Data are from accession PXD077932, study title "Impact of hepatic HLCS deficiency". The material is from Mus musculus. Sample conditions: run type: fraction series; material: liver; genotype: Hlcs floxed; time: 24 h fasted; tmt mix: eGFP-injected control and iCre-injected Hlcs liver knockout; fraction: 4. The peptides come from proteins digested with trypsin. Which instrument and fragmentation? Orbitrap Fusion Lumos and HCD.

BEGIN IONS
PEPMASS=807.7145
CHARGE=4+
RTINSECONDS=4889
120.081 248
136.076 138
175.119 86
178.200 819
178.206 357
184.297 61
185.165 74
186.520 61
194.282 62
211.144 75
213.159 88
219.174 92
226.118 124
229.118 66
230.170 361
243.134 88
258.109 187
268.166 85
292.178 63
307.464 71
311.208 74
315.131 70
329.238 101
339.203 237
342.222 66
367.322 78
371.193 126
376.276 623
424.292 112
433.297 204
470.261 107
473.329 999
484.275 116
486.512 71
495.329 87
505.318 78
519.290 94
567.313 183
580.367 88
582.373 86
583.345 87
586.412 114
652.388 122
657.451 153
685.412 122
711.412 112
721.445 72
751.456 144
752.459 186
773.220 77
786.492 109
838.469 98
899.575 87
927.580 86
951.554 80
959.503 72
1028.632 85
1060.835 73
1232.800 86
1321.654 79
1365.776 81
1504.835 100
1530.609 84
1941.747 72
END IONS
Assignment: IVQEIPQLLDAAASPLIAEQEVLEALPK[TMT6plex]
ID confidence: fairly confident, 90%
Mods: a TMT 6/10/11-plex tag on K28; Calculated mass: 3226.8267 Da; Precursor mass error: +0.7 ppm; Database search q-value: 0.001; Protein match: Neutral cholesterol ester hydrolase 1 (Nceh1, Q8BLF1); Residues: 312-339; Precursor neutral mass: 3226.829 Da; Order not fixed by the main ion series: I1-V2, Q3-E4, P6-V22
Ion assignments: 185.165 a2; 213.159 b2; 230.170 cleaved tag; 258.109 int DAA; 339.203 int IPQ; 371.193 int QEI; 376.276 y1; 470.261 b4; 473.329 y2; 567.313 int PQLLD; 583.345 b5; 586.412 y3; 657.451 y4; 786.492 y5; 899.575 y6